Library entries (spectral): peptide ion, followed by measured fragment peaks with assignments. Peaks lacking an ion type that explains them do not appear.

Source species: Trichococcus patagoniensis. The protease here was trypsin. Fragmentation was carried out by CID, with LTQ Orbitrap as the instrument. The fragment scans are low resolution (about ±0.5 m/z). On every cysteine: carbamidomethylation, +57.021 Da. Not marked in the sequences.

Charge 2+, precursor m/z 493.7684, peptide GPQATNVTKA
218.03 = 23 y2
318.93 = 13 y3
353.98 = 24 b4
416.69 = 13 y8++
449.20 = 13 b9++
455.16 = 14 b5
484.97 = 100 precursor-H2O++
633.29 = 38 y6
668.15 = 37 b7
704.22 = 53 y7
769.20 = 94 b8
Estimated confidence: 99%